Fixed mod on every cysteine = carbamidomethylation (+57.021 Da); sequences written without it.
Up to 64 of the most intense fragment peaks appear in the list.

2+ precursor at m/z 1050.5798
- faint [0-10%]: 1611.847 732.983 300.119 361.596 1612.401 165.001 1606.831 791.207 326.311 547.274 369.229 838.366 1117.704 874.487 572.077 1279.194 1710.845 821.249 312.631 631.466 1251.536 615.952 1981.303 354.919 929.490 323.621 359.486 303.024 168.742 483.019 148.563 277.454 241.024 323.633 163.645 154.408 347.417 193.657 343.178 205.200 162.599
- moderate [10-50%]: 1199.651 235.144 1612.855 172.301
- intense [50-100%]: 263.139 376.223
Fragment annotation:
y5: 547.274
y8 +TLL: 874.487
y11 +PLD: 1199.651
y15: 1611.847
b2 +YV: 263.139
b3 +I: 376.223
a2: 235.144
int. PDS: 300.119
y15 iso1: 1612.855
Interpretation: YVILPDSIPLDTLLVDDAK (90%)
Modifications: none
Theoretical neutral mass: 2099.1402 Da
Mass error: +2.3 ppm
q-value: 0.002
Observed mass: 2099.145 Da

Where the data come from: Enzyme: trypsin. Acquired on Q Exactive.